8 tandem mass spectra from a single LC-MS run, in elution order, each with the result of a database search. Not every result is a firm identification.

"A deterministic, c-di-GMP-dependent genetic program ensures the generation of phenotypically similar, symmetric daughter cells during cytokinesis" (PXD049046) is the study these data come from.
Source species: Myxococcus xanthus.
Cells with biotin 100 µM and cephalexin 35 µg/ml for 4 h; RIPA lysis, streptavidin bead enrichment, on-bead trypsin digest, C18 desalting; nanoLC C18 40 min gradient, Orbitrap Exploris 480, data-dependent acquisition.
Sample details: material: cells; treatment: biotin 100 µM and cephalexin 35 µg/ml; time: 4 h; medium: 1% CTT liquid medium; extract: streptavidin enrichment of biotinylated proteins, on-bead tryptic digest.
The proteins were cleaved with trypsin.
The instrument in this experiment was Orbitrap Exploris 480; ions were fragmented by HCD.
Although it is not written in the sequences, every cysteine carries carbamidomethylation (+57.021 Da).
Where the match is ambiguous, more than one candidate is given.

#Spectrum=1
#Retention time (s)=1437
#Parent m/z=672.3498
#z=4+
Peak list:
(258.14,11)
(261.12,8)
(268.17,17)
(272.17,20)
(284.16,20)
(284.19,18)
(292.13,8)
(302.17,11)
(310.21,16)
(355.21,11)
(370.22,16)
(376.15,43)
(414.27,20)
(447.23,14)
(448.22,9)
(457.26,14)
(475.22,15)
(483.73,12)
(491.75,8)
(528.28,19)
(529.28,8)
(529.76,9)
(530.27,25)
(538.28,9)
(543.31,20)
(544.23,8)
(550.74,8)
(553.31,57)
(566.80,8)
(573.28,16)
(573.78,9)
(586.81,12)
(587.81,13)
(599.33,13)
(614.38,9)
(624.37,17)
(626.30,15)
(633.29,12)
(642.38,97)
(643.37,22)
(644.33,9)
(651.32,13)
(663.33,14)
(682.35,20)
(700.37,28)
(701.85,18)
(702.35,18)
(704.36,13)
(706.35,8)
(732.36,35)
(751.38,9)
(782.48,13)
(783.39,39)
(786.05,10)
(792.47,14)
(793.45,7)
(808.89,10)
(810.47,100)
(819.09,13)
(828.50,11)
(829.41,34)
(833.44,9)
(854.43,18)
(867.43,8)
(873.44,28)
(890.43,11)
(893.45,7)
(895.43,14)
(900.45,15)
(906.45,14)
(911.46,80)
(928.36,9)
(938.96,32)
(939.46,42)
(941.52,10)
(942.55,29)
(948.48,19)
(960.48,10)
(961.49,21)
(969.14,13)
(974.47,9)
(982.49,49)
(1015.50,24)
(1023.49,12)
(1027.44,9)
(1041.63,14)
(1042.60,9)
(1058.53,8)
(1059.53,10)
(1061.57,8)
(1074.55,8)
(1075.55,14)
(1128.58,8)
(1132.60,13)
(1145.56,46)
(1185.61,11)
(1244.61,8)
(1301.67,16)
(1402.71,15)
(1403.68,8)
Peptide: KVLN[Deamidated]SVPAPYDVTGVYAGATEPTHAK
Confidence: very likely
Intensity explained: 54%
Assignments:
810.47  b_8
642.38  b_6
911.46  y_9
553.31  y_5
982.49  y_10
1145.56  y_11
376.15  int. PYD
939.46  y_18(2+) 13C
783.39  y_7
938.96  y_18(2+)
543.31  b_5
682.35  y_6
854.43  y_8
702.35  y_14(2+) 13C
701.85  y_14(2+)
624.37  b_6-18
268.17  int. VPA
370.22  b_7(2+)
573.28  y_11(2+)
1301.67  y_13
626.30  y_18(3+)
475.22  int. PYDV
1402.71  y_14
447.23  y_9-18(2+)
792.47  b_8-18
651.32  y_13(2+)
633.29  int. PYDVTG
890.43  y_17(2+)
355.21  y_3
1185.61  b_11
258.14  int. VTG
808.89  y_16(2+)
974.47  y_19(2+)
614.38  a_6
751.38  y_15(2+)
1244.61  y_12
1058.53  b_21-18(2+)
491.75  y_10(2+)
261.12  int. PY
292.13  int. YAG
793.45  b_8-17
893.45  y_9-18

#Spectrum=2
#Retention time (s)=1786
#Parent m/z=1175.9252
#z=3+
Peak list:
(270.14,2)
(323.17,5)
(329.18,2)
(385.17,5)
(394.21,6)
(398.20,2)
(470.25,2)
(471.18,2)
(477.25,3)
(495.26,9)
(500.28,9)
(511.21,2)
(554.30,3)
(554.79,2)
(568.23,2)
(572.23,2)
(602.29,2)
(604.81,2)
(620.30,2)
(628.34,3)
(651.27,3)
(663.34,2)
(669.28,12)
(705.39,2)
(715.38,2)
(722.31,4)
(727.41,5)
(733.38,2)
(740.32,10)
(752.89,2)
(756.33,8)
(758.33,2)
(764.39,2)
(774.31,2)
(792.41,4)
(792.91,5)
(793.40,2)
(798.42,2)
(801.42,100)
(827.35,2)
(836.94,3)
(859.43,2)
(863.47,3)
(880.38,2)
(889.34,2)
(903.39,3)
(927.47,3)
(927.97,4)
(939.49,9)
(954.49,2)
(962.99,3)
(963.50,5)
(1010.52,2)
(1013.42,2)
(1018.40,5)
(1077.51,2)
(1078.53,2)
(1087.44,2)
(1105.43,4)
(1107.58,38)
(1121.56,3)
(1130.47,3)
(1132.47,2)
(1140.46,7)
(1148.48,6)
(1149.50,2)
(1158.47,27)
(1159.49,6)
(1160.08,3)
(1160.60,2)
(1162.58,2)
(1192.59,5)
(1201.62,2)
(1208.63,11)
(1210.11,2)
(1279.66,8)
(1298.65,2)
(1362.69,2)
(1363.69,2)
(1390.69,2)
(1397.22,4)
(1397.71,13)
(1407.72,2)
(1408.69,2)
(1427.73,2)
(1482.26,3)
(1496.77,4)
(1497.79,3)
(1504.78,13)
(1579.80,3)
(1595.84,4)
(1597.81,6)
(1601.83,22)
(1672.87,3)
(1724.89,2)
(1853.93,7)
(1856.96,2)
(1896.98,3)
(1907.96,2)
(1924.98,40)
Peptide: AGLSSFGIGGTNVHVVVEEAPPQATPAPDVQPLDR
Confidence: very likely
Intensity explained: 66%
Assignments:
801.42  y_15(2+)
1924.98  b_20
1107.58  y_10
1601.83  y_15
1504.78  y_14
1397.71  b_15
1208.63  y_11
495.26  int. PPQAT
939.49  y_8
500.28  y_4
1279.66  y_12
1853.93  b_19
394.21  int. APPQ
727.41  y_6
792.91  y_15-18(2+) 13C
323.17  int. PPQ
1496.77  b_16
927.97  b_19(2+) 13C
1595.84  b_17
792.41  y_15-18(2+)
1397.22  y_27(2+)
836.94  y_16(2+)
628.34  y_5
962.99  b_20(2+)
927.47  b_19(2+)
1672.87  y_16
1482.26  y_29(2+)
1896.98  a_20
705.39  a_8
1010.52  y_9
398.20  b_5-18
752.89  y_14(2+)
270.14  int. ATP
1407.72  y_13
470.25  y_8(2+)
1724.89  b_18
602.29  b_7-18
1907.96  b_20-17
798.42  b_17(2+)
1298.65  b_14
620.30  b_7
733.38  b_8
1390.69  y_13-17
604.81  y_11(2+)
329.18  b_4
1210.11  b_25(2+)
715.38  b_8-18

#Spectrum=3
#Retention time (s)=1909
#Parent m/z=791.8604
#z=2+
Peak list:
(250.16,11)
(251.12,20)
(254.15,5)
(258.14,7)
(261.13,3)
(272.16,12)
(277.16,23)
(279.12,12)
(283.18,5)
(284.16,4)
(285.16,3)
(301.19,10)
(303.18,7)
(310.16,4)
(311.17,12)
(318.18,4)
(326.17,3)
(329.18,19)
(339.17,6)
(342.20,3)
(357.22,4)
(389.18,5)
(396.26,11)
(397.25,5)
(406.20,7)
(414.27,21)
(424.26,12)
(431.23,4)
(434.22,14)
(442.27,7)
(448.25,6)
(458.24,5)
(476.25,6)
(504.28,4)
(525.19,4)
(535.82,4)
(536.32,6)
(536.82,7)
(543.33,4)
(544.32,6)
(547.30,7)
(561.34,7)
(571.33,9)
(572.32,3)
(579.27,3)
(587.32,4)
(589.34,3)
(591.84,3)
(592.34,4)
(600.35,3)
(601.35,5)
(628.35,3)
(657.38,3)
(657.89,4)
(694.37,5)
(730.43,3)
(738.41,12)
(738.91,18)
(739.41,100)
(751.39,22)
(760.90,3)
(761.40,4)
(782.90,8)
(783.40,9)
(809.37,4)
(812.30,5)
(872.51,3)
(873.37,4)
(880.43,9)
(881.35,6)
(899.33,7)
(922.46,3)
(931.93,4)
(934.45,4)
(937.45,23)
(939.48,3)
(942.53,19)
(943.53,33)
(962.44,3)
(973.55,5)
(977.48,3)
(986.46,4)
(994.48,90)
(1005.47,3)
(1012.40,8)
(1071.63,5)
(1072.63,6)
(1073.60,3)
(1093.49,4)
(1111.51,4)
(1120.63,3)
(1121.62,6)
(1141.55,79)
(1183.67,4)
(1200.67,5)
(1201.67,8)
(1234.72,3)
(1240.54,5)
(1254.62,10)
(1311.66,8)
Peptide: MFMDTDASLVEINP
Confidence: toss-up
Assignments:
251.12  a_2
279.12  b_2
1012.40  b_9
899.33  b_8
812.30  b_7
1240.54  b_11
1093.49  b_10-18
525.19  b_4
326.17  y_3-17
939.48  y_9-18

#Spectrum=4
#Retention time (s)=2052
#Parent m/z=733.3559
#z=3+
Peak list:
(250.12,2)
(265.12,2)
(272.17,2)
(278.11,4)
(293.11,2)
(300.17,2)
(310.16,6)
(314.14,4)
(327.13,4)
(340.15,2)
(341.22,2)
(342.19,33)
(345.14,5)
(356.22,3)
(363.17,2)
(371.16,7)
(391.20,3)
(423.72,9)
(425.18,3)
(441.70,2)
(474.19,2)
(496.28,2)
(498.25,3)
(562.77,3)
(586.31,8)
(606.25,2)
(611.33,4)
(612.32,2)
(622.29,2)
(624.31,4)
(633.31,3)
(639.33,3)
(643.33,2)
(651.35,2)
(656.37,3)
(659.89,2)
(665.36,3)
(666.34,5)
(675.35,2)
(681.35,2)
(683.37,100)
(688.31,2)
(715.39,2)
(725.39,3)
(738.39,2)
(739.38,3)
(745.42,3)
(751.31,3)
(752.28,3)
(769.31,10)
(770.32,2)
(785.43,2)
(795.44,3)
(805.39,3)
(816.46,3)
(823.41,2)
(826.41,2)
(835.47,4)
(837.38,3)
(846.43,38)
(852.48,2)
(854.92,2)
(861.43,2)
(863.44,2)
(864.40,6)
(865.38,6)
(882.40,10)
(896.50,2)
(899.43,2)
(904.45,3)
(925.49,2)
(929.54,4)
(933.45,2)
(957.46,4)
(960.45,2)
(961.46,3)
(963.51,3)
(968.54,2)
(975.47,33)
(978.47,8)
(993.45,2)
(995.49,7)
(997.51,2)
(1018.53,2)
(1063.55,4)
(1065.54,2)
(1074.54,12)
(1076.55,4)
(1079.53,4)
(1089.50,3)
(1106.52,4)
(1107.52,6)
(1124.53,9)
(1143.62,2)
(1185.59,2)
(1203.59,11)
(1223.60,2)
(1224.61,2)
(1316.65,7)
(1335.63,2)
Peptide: DQTFNYLLEVEYPGK[Biotin]R
Confidence: very likely
Intensity explained: 69%
Assignments:
683.37  y_4
846.43  y_5
342.19  y_4(2+)
975.47  y_6
1074.54  y_7
1203.59  y_8
769.31  b_6
882.40  b_7
423.72  y_5(2+)
1124.53  b_9
586.31  y_3
978.47  b_8-17
995.49  b_8
1316.65  y_9
864.40  b_7-18
865.38  b_7-17
1107.52  b_9-18 13C
345.14  b_3
666.34  y_4-17
1106.52  b_9-18
957.46  y_6-18
327.13  b_3-18
278.11  int. NY
752.28  b_6-17
425.18  int. FNY
751.31  b_6-18
356.22  int. LLE
391.20  int. NYL
1224.61  b_10 13C
1335.63  b_11-17
1185.59  y_8-18
250.12  int. NY-28
1223.60  b_10
606.25  b_5
363.17  int. TFN
474.19  b_4-18
715.39  y_10(2+)
293.11  int. EY
265.12  int. EY-28

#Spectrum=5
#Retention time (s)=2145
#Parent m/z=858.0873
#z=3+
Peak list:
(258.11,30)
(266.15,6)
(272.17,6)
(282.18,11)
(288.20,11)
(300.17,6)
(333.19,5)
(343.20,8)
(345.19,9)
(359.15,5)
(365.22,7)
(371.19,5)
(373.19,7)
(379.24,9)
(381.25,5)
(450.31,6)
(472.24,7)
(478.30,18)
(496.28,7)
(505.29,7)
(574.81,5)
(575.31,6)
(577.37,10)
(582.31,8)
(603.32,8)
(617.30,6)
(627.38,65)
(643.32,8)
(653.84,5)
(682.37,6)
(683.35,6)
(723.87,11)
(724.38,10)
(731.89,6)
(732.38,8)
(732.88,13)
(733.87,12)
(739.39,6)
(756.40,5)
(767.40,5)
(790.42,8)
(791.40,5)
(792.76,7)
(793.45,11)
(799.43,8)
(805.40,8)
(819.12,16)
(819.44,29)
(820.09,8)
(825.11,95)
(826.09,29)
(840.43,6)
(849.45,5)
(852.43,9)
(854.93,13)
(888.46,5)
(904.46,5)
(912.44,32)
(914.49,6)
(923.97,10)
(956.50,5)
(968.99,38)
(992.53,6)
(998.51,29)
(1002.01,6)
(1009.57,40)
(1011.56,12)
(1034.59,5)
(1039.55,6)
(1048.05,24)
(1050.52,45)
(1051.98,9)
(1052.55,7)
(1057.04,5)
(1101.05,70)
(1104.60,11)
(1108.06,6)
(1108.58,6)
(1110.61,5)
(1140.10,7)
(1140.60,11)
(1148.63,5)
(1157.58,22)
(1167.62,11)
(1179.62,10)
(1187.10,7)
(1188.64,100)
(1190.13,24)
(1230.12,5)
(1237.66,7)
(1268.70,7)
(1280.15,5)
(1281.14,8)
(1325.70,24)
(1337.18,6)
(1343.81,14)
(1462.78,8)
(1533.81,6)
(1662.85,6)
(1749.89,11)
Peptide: GAEITYIDELTSDRLGEVFETGR via the M+1 peak
Confidence: near certain
Intensity explained: 23%
Assignments:
1101.05  y_19(2+)
1050.52  y_18(2+)
968.99  y_17(2+)
912.44  y_16(2+)
258.11  b_3
1157.58  y_20(2+)
854.93  y_15(2+)
733.87  y_13(2+)
343.20  a_4
582.31  y_10(2+)
790.42  y_14(2+)
472.24  b_5
683.35  y_12(2+)
617.30  b_6-18
371.19  b_4
333.19  y_3

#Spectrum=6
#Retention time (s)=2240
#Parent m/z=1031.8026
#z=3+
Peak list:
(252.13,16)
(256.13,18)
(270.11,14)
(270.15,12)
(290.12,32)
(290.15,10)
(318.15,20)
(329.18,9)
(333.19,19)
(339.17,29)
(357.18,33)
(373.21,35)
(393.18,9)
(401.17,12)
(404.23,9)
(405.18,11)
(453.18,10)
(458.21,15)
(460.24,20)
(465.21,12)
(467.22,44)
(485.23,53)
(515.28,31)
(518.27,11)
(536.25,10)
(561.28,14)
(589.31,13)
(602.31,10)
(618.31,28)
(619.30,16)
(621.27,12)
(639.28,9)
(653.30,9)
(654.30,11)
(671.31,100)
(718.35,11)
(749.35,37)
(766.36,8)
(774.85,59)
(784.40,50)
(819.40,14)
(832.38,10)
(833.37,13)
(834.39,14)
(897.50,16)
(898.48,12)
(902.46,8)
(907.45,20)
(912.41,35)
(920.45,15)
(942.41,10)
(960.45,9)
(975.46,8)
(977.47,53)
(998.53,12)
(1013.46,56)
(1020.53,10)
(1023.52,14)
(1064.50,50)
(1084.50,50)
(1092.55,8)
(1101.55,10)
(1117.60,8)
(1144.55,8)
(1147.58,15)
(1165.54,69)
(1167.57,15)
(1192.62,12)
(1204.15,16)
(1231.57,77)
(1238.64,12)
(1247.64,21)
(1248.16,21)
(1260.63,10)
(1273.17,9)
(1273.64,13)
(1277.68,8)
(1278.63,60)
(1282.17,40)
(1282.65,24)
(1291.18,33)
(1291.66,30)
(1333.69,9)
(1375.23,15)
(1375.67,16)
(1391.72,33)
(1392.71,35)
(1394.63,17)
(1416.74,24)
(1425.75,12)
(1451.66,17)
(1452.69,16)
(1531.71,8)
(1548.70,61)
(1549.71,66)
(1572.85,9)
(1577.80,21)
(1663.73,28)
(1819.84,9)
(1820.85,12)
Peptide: SMAYSVSSFAIEGVDPGYFATYMGTSPEK via the M+1 peak
Confidence: near certain
Intensity explained: 35%
Assignments:
1231.57  y_11
1549.71  y_14 13C
1548.70  y_14
774.85  y_14(2+)
1013.46  y_9
1084.50  y_10
749.35  y_7
373.21  y_3
912.41  y_8
290.12  b_3
618.31  y_6
1663.73  y_15
318.15  int. PGY
460.24  y_4
1394.63  y_12
1451.66  y_13
270.11  int. DPG
561.28  y_5
1820.85  y_17 13C
465.21  int. PGYF
401.17  int. EGVD
621.27  b_6-18
453.18  b_4
942.41  b_9-18
536.25  int. PGYFA
393.18  int. SSFA
639.28  b_6
1819.84  y_17
1144.55  b_11

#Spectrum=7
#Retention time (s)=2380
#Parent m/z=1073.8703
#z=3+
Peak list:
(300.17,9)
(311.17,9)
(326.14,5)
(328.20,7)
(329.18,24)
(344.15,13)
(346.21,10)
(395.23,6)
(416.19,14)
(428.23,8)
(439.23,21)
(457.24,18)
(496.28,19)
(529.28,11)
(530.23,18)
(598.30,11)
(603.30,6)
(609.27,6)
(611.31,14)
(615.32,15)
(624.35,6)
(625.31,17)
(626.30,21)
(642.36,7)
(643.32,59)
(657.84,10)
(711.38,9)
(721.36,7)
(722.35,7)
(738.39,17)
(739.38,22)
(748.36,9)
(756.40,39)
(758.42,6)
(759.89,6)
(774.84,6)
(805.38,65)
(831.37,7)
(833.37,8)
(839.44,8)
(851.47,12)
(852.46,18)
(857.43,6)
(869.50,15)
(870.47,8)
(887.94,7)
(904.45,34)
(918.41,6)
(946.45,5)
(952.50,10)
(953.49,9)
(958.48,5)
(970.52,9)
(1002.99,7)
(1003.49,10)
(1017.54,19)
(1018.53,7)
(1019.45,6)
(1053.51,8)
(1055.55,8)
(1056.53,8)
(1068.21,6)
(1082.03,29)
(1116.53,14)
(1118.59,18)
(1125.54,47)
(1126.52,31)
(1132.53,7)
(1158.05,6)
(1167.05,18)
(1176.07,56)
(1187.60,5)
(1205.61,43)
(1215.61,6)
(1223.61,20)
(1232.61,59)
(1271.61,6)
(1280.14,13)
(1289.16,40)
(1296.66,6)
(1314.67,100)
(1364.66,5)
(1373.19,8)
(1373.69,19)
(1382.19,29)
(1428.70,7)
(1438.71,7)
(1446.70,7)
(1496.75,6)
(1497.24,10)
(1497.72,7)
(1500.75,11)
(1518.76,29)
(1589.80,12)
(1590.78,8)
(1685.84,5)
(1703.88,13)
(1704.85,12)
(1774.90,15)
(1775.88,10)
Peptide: TQWLLTSGTTEANAWK[Biotin]STLVGHDTFTK
Confidence: very likely
Intensity explained: 23%
Assignments:
805.38  y_7
1205.61  y_11
904.45  y_8
496.28  y_4
1017.54  y_9
1118.59  y_10
1167.05  y_19(2+)
1116.53  y_18(2+)
416.19  b_3
611.31  y_5
529.28  b_4
748.36  y_6
970.52  b_9-18
428.23  int. QWL
642.36  b_5
624.35  b_5-18
603.30  y_11(2+)
1271.61  b_12-18
1068.21  precursor-17(3+)
395.23  y_3
1158.05  y_19-18(2+)
1296.66  b_22-17(2+)
1187.60  y_11-18

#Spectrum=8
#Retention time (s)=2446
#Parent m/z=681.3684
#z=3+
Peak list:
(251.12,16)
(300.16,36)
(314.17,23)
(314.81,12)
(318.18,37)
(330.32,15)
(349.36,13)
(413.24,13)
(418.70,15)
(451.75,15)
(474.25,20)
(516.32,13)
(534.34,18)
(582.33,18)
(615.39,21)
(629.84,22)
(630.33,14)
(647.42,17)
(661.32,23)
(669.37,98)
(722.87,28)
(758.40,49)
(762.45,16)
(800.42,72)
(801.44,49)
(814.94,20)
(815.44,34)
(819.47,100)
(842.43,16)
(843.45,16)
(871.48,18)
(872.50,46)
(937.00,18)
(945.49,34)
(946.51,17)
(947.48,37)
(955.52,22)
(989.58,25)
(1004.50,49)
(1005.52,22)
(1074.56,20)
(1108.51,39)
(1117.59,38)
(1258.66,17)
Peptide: VAELLAWAIEAGGKELGDAK via the M+1 peak
Confidence: very likely
Intensity explained: 30%
Assignments:
800.42  y_8-17
758.40  y_15(2+)
300.16  b_3
815.44  y_16(2+) 13C
945.49  y_10
722.87  y_14(2+)
314.17  int. AEL
629.84  y_13(2+)
1074.56  y_11
814.94  y_16(2+)
871.48  y_17(2+)
1258.66  y_13
413.24  b_4